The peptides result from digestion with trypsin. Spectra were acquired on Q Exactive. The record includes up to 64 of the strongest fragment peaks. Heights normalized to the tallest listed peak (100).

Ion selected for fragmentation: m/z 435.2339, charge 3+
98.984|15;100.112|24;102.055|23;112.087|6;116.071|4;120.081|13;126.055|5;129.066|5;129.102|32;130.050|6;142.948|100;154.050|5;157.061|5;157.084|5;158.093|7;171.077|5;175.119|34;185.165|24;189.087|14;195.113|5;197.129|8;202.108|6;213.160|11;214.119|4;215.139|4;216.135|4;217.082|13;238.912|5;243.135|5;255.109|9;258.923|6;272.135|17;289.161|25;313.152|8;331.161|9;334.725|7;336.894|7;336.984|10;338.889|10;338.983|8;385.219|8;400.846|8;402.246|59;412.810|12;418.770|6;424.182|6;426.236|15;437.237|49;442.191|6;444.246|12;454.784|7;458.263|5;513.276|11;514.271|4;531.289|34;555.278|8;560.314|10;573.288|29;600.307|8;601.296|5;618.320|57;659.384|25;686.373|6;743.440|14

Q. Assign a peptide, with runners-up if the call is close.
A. N(deam)TKVEISELNR 99%

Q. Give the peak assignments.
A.
102.055 imm. E
112.087 imm. R-NH3
158.093 y1-NH3
175.119 y1
189.087 a2
215.139 internal EI-CO
217.082 b2
243.135 internal EI
272.135 y2-NH3
289.161 y2
385.219 y3-NH3
402.246 y3
426.236 b4-H2O
444.246 b4
458.263 internal TKVE
513.276 y4-H2O
514.271 y4-H2O isotope
531.289 y4
555.278 b5-H2O
573.288 b5
600.307 y5-H2O
601.296 y5-NH3
618.320 y5
686.373 b6

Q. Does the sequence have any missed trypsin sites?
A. The missed-cleavage count is 1, with no cut after K3.

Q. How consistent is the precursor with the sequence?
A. Compared with the calculated m/z (435.2333), the error amounts to +1.5 ppm.

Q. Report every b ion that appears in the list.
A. b2, b4, b5 and b6.